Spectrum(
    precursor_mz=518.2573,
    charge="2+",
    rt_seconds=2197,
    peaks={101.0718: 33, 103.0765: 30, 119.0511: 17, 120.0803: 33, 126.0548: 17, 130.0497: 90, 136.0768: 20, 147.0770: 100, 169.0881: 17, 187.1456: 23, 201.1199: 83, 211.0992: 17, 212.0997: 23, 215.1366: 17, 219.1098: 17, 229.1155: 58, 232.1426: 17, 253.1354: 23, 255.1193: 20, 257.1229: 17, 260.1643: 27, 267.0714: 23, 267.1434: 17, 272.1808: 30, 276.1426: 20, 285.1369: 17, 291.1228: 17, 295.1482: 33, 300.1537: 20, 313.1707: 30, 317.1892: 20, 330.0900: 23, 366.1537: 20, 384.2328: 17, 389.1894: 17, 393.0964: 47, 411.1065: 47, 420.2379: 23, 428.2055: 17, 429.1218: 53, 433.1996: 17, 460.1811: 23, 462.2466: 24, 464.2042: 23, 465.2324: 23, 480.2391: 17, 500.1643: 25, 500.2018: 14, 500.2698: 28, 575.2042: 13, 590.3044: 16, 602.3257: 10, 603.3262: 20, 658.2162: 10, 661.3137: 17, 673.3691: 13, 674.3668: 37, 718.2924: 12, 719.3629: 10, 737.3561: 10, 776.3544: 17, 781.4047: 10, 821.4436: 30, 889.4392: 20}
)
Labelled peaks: 147.0770 [y1 +Q], 260.1643 [y2 +I], 480.2391 [y4 +YG], 229.1155 [b2 +DL], 300.1537 [b3 +A], 428.2055 [b4 +Q], 776.3544 [b7 +QYG], 889.4392 [b8 +I], 130.0497 [y1-NH3], 201.1199 [a2], 101.0718 [Imm-Q], 136.0768 [Imm-Y]
Candidate: DLAQQYGIQ
Reliability: very strong
PTMs: none
Formula: C45H70N12O16
Precursor mass error: -3.1 ppm
Share of listed intensity explained: 31%
Backbone bonds with an ion: 6 of 8
Termini: one end was not made by the enzyme
Order not fixed by the main ion series: D1-L2, Y6-G7

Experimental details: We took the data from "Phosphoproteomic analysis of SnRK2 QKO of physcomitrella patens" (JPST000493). Phosphopeptide analysis by LC-MS/MS on a TripleTOF 5600; identification with Mascot and label-free quantification with Skyline. Sample details: organism: Physcomitrella patens. Proteins were proteolysed with trypsin. The mass spectrometer used for acquisition was TripleTOF 5600.